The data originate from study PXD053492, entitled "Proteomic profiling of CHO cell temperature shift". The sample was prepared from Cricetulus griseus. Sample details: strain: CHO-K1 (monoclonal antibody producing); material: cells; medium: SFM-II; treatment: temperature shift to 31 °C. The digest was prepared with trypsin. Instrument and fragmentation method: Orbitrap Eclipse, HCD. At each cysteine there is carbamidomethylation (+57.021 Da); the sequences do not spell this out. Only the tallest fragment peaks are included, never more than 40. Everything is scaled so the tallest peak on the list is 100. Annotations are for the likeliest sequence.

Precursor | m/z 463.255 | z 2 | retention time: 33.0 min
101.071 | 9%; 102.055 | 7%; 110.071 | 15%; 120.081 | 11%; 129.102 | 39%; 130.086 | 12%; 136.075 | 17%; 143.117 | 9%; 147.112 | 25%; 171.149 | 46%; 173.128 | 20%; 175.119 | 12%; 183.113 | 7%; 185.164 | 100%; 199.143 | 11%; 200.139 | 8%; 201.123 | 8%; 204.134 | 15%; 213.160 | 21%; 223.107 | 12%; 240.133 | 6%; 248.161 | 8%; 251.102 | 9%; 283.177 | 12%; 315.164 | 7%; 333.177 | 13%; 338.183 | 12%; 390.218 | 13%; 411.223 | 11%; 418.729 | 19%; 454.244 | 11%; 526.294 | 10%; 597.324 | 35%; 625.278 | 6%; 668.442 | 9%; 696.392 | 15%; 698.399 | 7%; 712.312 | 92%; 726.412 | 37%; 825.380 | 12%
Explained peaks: y_1 (147.112), y_2 (248.161), y_3 (411.223), y_5 (597.324), y_6 (696.392), y_1-H2O (129.102), y_1-NH3 (130.086), y_7-H2O²⁺ (390.218), y_8-H2O²⁺ (418.729), a_2 (101.071), parent-H2O²⁺ (454.244), imm. Y (136.075)
ID: AGTVSVYTK
Confidence: 90%
PTMs: none; Molecular formula: C41H68N10O14; Bonds covered: 5 of 8; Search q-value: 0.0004; Organism: Cricetulus griseus; Precursor neutral mass: 924.495 Da; Stretches of unproven order: A1-T3, S5-V6